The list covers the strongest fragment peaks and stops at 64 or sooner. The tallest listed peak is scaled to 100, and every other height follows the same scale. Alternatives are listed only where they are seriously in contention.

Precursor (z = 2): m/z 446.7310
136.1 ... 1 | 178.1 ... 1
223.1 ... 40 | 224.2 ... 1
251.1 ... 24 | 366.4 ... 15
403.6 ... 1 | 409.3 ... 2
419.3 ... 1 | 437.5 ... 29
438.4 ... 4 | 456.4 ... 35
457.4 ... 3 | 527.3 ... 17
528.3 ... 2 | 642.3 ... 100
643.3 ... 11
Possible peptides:
1. SYDAPIAR: 0.99
PTMs: none | Formula: C39H61N11O13 | Precursor mass error: +2.7 ppm | Share of listed intensity explained: 87% | Backbone bonds with an ion: 3 of 7 | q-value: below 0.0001 | Protein: Cuticular protein (BEMITA_LOCUS8141, A0A9P0F2L7) | Residues: 286-293 | Neutral mass: 891.447 Da
Labelled peaks:
y6 642.3
a2 223.1
y4 456.4
b2 251.1
y5 527.3
b3 366.4
y6 iso1 643.3
y4 iso1 457.4
a4 409.3
y5 iso1 528.3
b4-H2O 419.3
Imm-Y 136.1

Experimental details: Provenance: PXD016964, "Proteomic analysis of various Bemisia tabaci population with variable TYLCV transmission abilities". Taxonomy: Bemisia tabaci. Conditions of this sample: material: whole adult insects; medium: cotton seedlings. Protease used: trypsin. Acquisition instrument: LTQ Orbitrap Velos. Fragments were measured at unit resolution, so match them within 0.5 m/z.